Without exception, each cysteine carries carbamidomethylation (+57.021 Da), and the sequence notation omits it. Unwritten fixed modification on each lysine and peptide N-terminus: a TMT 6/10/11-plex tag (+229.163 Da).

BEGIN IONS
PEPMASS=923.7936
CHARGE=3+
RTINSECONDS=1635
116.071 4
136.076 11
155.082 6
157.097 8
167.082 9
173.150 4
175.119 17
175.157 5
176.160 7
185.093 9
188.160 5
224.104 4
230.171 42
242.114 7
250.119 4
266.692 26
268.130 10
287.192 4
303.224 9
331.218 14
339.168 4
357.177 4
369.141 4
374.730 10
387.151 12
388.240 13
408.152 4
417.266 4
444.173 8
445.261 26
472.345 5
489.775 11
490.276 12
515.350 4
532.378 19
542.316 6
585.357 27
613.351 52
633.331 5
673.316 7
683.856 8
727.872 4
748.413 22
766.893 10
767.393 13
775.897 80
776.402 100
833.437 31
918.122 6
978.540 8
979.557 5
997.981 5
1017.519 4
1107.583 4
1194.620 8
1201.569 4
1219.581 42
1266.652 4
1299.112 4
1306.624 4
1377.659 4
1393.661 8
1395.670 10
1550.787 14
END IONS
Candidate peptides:
1) TGGPAYGPSSDPSTASETESEKR, probability 0.99
Mods: only the fixed ones; Monoisotopic mass: 2768.3506 Da; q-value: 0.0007; Taxon: Mus musculus; Neutral mass: 2768.359 Da
Fragment annotation:
136.076: immonium Y
155.082: int(GP)
157.097: int(PS-CO)
167.082: int(PS-H2O)
175.119: y1
185.093: int(PS)
224.104: int(GPS-H2O)
230.171: cleaved tag
242.114: int(GPS)
266.692: y2(2+)
303.224: a1
331.218: b1
357.177: int(PSTA)
374.730: y4(2+)
387.151: int(PSSD)
388.240: b2
417.266: a3
445.261: b3
489.775: y6(2+)
490.276: y6(2+) M+1
515.350: y2-NH3
532.378: y2
542.316: b4
585.357: a5
613.351: b5
633.331: y9(2+)
683.856: y10(2+)
766.893: y12-H2O(2+)
767.393: y12-H2O(2+) M+1
775.897: y12(2+)
776.402: y12(2+) M+1
833.437: b7
918.122: precursor-NH3(3+)
978.540: y6
1017.519: b9
1107.583: y7
1194.620: y8
1201.569: b11-H2O
1219.581: b11
1550.787: y12

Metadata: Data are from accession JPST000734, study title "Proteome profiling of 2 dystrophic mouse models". The sample derives from Mus musculus. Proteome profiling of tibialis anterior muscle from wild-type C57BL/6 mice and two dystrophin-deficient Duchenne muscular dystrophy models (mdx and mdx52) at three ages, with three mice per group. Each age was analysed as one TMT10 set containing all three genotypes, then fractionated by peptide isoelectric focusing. Conditions of this sample: strain: C57BL/6 background; material: tibialis anterior muscle; health: mixed: healthy and Duchenne muscular dystrophy models; time: 16 weeks of age; multiplexed genotypes: wild type, mdx, mdx52 (3 mice each); fraction: IEF fraction 43. Protease: trypsin. Instrument and fragmentation method: Q Exactive, HCD.